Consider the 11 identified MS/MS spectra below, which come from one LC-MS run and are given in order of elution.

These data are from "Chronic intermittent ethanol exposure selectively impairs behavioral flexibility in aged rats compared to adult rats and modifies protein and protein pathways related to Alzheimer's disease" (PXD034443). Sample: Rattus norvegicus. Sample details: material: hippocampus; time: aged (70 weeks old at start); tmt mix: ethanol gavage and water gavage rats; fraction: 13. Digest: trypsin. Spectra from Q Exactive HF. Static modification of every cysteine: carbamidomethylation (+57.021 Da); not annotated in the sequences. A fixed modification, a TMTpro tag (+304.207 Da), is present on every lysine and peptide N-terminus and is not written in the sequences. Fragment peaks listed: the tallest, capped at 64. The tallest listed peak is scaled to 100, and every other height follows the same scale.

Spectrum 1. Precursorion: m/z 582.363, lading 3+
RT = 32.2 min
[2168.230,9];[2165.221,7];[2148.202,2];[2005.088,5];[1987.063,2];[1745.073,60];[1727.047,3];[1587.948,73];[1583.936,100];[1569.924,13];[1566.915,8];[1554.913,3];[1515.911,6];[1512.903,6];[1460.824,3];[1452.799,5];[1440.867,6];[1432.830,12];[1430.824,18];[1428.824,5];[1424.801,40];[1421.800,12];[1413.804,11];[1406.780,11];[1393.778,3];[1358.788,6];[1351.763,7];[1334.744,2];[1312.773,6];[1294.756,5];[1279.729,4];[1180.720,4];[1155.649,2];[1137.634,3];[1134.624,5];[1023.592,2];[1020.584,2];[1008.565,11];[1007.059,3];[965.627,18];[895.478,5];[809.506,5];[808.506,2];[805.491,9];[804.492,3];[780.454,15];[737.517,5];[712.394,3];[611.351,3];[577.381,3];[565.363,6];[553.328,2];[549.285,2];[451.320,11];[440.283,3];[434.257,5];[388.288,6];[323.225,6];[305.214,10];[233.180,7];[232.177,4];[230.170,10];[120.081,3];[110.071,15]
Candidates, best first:
* KLDSQNK (90%)
Intensity explained: 23%
Labelled peaks: precursor = 1745.073 | b3 = 965.627 | y4 = 780.454 | y6 = 1008.565 | y1 = 451.320 | cleaved tag = 305.214 | y2 = 565.363 | y5 = 895.478 | b6 = 1294.756 | b1 = 737.517 | b5 = 1180.720

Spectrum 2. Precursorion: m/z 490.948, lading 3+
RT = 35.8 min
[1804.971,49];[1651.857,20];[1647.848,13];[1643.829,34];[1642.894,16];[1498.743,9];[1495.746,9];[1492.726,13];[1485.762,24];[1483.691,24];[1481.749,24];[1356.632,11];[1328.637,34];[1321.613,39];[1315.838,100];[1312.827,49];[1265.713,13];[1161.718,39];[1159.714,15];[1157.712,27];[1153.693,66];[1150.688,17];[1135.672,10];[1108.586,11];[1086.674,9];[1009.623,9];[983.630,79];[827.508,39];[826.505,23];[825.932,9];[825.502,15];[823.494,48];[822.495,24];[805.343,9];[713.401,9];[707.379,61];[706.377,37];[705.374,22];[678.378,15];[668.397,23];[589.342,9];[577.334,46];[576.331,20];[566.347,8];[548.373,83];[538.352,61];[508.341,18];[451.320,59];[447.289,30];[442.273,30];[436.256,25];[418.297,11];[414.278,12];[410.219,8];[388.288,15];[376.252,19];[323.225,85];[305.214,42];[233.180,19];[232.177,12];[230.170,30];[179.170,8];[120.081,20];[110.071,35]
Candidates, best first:
* AAEEVESK (90%)
Intensity explained: 14%
Labelled peaks: y2 = 538.352 | y1 = 451.320 | cleaved tag = 305.214 | b2 = 447.289 | b4 = 705.374 | b3 = 576.331 | b1 = 376.252

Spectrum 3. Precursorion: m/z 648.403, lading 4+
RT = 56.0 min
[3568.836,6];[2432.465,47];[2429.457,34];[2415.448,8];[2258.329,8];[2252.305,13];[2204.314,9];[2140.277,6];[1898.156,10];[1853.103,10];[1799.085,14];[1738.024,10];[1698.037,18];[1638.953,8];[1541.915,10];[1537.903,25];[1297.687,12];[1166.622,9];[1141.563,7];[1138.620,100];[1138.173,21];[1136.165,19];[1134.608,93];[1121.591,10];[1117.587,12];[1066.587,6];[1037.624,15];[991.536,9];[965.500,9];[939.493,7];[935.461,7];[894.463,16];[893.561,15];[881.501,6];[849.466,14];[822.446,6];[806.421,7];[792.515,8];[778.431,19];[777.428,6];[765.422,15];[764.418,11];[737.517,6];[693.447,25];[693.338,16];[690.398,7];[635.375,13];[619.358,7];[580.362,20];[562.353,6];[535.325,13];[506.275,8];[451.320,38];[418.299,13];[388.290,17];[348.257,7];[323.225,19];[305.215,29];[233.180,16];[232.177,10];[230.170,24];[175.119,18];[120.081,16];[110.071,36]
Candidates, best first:
* KANDKLDTVLEK (99%)
Intensity explained: 20%
Labelled peaks: y1 = 451.320 | cleaved tag = 305.215 | y3 = 693.447 | y2 = 580.362 | b7 = 1698.037 | y5 = 893.561 | b4 = 1037.624 | b8 = 1799.085 | b9 = 1898.156 | y4 = 792.515 | b1 = 737.517 | y2-H2O = 562.353 | b11 = 2140.277

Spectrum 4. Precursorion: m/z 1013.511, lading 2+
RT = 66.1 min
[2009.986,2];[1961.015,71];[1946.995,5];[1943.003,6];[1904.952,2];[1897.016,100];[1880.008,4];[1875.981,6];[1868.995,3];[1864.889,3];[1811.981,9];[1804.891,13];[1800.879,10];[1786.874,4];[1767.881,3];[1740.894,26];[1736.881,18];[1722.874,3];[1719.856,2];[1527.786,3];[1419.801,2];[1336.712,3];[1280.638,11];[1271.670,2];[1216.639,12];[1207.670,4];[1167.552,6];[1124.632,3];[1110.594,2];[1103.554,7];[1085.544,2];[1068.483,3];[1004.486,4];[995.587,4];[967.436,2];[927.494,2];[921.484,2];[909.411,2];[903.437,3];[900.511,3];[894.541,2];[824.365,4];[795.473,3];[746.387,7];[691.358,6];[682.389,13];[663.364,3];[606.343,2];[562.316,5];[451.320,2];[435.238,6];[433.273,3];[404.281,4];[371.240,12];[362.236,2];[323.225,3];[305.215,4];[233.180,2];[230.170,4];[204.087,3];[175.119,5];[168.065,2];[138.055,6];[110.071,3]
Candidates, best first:
* GAEEM(+15.99)ETVIPVDIM(+15.99)R (90%)
Intensity explained: 27%
Labelled peaks: y6-CH4SO = 682.389 | b9-CH4SO = 1216.639 | y3-CH4SO = 371.240 | b9 = 1280.638 | y6 = 746.387 | b8-CH4SO = 1103.554 | b4 = 691.358 | y3 = 435.238 | b8 = 1167.552 | y1 = 175.119 | b3 = 562.316 | y9-CH4SO = 995.587 | b7-CH4SO = 1004.486 | cleaved tag = 305.215 | y7-CH4SO = 795.473 | b6-CH4SO = 903.437 | b7 = 1068.483 | b12-CH4SO = 1527.786 | b2 = 433.273 | a4 = 663.364 | y10-CH4SO = 1124.632 | y8-CH4SO = 894.541 | b1 = 362.236 | b6 = 967.436 | y11-CH4SO = 1271.670

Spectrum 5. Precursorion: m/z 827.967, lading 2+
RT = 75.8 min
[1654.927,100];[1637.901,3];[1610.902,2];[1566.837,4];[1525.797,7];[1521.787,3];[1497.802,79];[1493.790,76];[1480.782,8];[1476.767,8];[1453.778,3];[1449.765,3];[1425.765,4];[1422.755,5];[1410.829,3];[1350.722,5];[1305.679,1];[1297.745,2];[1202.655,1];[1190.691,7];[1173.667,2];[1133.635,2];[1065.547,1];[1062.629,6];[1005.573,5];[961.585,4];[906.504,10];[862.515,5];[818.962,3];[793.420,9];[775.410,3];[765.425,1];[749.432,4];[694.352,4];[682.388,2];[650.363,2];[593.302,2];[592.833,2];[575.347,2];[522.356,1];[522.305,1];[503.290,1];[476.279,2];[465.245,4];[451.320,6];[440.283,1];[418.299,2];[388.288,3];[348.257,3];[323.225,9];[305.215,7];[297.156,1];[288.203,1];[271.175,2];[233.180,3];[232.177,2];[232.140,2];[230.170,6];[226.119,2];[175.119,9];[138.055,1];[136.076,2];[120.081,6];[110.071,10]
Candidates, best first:
* CQTVIVQSFLR (99%)
Intensity explained: 41%
Labelled peaks: precursor = 1654.927 | b5 = 906.504 | b4 = 793.420 | y1 = 175.119 | cleaved tag = 305.215 | y10 = 1190.691 | immonium F = 120.081 | y9 = 1062.629 | b6 = 1005.573 | y7 = 862.515 | b3 = 694.352 | y8 = 961.585 | y6 = 749.432 | b1 = 465.245 | b4-H2O = 775.410 | precursor-H2O^2+ = 818.962 | y5 = 650.363 | b2 = 593.302 | y10-NH3 = 1173.667 | y2-NH3 = 271.175 | b7 = 1133.635 | b8-H2O = 1202.655 | y4 = 522.305 | a4 = 765.425 | y2 = 288.203

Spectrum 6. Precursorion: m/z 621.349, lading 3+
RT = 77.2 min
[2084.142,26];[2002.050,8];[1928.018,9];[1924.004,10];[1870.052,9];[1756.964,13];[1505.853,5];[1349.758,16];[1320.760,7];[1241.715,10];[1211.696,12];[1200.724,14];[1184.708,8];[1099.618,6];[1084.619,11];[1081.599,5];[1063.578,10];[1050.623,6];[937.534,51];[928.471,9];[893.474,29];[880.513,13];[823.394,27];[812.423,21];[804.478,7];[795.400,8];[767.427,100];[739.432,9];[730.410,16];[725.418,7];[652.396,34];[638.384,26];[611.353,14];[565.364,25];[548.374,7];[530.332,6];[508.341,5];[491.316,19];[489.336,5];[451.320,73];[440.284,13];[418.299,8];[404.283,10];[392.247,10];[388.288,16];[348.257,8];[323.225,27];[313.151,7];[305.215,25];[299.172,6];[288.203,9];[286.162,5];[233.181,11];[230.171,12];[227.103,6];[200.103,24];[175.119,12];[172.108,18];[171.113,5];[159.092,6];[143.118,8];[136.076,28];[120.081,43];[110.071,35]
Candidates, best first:
* SVFEIGLCSNK (99%)
Intensity explained: 45%
Labelled peaks: b4 = 767.427 | y1 = 451.320 | b6 = 937.534 | immonium F = 120.081 | y3 = 652.396 | b3 = 638.384 | cleaved tag = 305.215 | y2 = 565.364 | y4 = 812.423 | b2 = 491.316 | b5 = 880.513 | b1 = 392.247 | a4 = 739.432 | int(IG-CO) = 143.118 | y4-NH3 = 795.400 | b7 = 1050.623 | int(IG) = 171.113

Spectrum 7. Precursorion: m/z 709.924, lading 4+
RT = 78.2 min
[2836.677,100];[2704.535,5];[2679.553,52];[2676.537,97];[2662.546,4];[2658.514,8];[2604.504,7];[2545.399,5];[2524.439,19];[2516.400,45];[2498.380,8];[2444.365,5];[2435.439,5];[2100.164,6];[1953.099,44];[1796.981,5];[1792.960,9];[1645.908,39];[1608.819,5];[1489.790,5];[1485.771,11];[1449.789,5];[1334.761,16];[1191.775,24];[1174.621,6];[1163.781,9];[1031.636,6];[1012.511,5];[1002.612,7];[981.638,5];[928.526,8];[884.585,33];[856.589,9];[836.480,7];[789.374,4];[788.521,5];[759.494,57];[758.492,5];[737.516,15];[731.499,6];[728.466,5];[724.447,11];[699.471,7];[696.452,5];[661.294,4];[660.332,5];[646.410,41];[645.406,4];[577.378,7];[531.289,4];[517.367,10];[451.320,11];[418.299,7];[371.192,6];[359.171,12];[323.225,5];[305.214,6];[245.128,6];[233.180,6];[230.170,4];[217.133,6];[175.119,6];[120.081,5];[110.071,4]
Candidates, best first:
* KFPPLPVDKLEEEINR (99%)
Intensity explained: 39%
Labelled peaks: precursor = 2836.677 | y14 = 1953.099 | y11 = 1645.908 | b2 = 884.585 | b5 = 1191.775 | y8 = 1334.761 | b1 = 737.516 | a2 = 856.589 | a5 = 1163.781 | y13^2+ = 928.526 | y1 = 175.119 | y15 = 2100.164 | cleaved tag = 305.214 | immonium F = 120.081 | y5 = 660.332 | y9 = 1449.789 | b3 = 981.638 | b13 = 2435.439 | y4 = 531.289 | y6 = 789.374 | b15 = 2662.546

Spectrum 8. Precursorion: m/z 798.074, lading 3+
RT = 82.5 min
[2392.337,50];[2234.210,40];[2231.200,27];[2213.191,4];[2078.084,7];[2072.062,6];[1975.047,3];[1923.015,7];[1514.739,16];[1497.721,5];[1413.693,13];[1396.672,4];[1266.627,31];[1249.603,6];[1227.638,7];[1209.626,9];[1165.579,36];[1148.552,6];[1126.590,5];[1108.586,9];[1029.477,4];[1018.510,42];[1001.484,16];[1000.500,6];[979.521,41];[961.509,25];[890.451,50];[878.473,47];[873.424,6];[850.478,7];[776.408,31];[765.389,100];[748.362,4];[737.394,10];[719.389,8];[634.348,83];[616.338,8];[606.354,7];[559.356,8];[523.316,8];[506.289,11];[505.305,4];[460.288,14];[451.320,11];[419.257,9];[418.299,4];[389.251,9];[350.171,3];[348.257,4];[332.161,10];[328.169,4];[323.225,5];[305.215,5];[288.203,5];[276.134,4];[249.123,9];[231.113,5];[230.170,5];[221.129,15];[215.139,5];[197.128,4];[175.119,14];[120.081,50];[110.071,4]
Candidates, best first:
* NSQMITFTFQNGCVATLR (99%)
Intensity explained: 81%
Labelled peaks: b4 = 765.389 | b3 = 634.348 | immonium F = 120.081 | y8 = 890.451 | b5 = 878.473 | y9 = 1018.510 | b6 = 979.521 | y10 = 1165.579 | y7 = 776.408 | y11 = 1266.627 | b6-H2O = 961.509 | y13 = 1514.739 | y9-NH3 = 1001.484 | int(TF-CO) = 221.129 | y4 = 460.288 | y1 = 175.119 | y12 = 1413.693 | b2 = 506.289 | a4 = 737.394 | int(TFT-H2O) = 332.161 | y3 = 389.251 | int(TF) = 249.123 | b8-H2O = 1209.626 | b1 = 419.257 | b7-H2O = 1108.586 | b3-H2O = 616.338 | y6 = 719.389 | y5 = 559.356 | b8 = 1227.638 | a3 = 606.354 | a5 = 850.478 | y10-NH3 = 1148.552 | y8-NH3 = 873.424 | y11-NH3 = 1249.603 | y9-H2O = 1000.500 | int(IT) = 215.139 | y2 = 288.203 | b7 = 1126.590 | int(TF-H2O) = 231.113 | cleaved tag = 305.215 | y13-NH3 = 1497.721 | int(FQ) = 276.134 | b4-NH3 = 748.362 | y12-NH3 = 1396.672 | int(IT-H2O) = 197.128 | int(TFT) = 350.171

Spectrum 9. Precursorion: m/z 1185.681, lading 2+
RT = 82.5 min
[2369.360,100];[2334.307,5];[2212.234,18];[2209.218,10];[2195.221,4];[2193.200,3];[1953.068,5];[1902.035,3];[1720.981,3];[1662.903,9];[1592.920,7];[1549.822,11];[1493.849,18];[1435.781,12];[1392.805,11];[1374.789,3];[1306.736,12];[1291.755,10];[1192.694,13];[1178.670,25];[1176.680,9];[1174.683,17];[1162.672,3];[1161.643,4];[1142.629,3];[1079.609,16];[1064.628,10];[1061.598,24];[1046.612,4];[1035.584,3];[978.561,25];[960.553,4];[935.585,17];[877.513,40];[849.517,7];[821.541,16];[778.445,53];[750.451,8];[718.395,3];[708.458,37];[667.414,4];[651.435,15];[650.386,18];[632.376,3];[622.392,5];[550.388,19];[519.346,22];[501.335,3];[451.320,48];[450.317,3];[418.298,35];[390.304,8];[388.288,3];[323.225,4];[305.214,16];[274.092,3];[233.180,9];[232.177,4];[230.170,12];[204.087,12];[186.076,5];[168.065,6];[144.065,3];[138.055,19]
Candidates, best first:
* LTMQVTTLNENLGTVK (99%)
Intensity explained: 72%
Labelled peaks: b4 = 778.445 | y1 = 451.320 | b5 = 877.513 | y4 = 708.458 | b1 = 418.298 | y8 = 1178.670 | b6 = 978.561 | b7-H2O = 1061.598 | b2 = 519.346 | y2 = 550.388 | y11 = 1493.849 | b3 = 650.386 | y6 = 935.585 | b8-H2O = 1174.683 | y5 = 821.541 | b7 = 1079.609 | cleaved tag = 305.214 | y3 = 651.435 | b8 = 1192.694 | b9 = 1306.736 | b10 = 1435.781 | y10 = 1392.805 | b11 = 1549.822 | y7 = 1064.628 | y9 = 1291.755 | b12 = 1662.903 | precursor-H2O^2+ = 1176.680 | a1 = 390.304 | a4 = 750.451 | y12 = 1592.920 | a5 = 849.517 | y15 = 1953.068 | a3 = 622.392 | y7-H2O = 1046.612 | b6-H2O = 960.553 | y8-NH3 = 1161.643 | b3-H2O = 632.376 | y13 = 1720.981 | y10-H2O = 1374.789 | b15-H2O = 1902.035 | b2-H2O = 501.335

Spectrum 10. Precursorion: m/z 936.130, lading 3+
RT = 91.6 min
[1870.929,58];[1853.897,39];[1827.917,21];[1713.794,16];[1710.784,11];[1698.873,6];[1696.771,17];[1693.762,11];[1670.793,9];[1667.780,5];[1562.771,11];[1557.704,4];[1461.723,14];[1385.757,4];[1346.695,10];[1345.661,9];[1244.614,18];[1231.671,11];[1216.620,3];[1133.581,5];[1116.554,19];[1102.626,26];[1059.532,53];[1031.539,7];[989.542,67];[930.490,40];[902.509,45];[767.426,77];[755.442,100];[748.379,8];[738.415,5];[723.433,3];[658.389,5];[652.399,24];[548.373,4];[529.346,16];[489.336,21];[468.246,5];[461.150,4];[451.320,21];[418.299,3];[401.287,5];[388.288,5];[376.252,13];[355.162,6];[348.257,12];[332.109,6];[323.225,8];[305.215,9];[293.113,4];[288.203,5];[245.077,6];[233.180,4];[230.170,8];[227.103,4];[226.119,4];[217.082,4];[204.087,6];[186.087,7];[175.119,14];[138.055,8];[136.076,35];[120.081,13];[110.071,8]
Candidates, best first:
* ALYDYEGQTDDELSFPEGAIIR (99%)
Intensity explained: 72%
Labelled peaks: y7 = 755.442 | b4 = 767.426 | y9 = 989.542 | b6 = 1059.532 | y8 = 902.509 | b5 = 930.490 | immonium Y = 136.076 | y10 = 1102.626 | b3 = 652.399 | b2 = 489.336 | b7 = 1116.554 | b8 = 1244.614 | y5 = 529.346 | y1 = 175.119 | y13 = 1461.723 | immonium F = 120.081 | b1 = 376.252 | a1 = 348.257 | y14 = 1562.771 | y11 = 1231.671 | y12 = 1346.695 | cleaved tag = 305.215 | b9 = 1345.661 | int(GQ) = 186.087 | a6 = 1031.539 | int(TDD) = 332.109 | int(PEGA) = 355.162 | int(DE) = 245.077 | y2 = 288.203 | y3 = 401.287 | int(PEGAI) = 468.246 | y7-NH3 = 738.415 | y6 = 658.389 | b11-H2O = 1557.704 | int(YE) = 293.113 | int(PE) = 227.103 | int(TDDE) = 461.150 | int(TD) = 217.082 | a8 = 1216.620

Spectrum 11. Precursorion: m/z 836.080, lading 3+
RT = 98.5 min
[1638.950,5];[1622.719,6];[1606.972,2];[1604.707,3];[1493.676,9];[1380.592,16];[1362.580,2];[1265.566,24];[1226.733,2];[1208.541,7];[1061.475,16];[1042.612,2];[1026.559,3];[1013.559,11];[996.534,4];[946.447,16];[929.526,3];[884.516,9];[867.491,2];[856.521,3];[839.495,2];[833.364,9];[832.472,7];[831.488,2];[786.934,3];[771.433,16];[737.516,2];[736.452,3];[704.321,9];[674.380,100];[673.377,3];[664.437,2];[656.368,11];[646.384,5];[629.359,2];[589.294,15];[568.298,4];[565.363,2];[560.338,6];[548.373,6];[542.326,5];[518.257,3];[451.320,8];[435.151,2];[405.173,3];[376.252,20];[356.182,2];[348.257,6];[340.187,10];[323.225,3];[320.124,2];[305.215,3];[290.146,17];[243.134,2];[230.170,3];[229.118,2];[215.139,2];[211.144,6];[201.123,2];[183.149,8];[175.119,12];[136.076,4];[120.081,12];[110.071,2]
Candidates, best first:
* APSNPLELDGFDLEDALDDR (99%)
Intensity explained: 85%
Labelled peaks: b4 = 674.380 | y11 = 1265.566 | b1 = 376.252 | y2 = 290.146 | b5 = 771.433 | y9 = 1061.475 | y8 = 946.447 | y12 = 1380.592 | y5 = 589.294 | y1 = 175.119 | immonium F = 120.081 | b4-H2O = 656.368 | b7 = 1013.559 | int(PLE) = 340.187 | b6 = 884.516 | y7 = 833.364 | y13 = 1493.676 | y6 = 704.321 | int(PL-CO) = 183.149 | y10 = 1208.541 | int(PL) = 211.144 | a1 = 348.257 | b3 = 560.338 | y14 = 1622.719 | b3-H2O = 542.326 | a4 = 646.384 | b7-NH3 = 996.534 | int(PLELD) = 568.298 | cleaved tag = 305.215 | a6 = 856.521 | y3 = 405.173 | y14-H2O = 1604.707 | y4 = 518.257 | y12-H2O = 1362.580 | int(LE) = 243.134 | int(LD-CO) = 201.123 | int(LD) = 229.118 | int(LE-CO) = 215.139 | int(DGFD) = 435.151 | b6-NH3 = 867.491 | int(DGF) = 320.124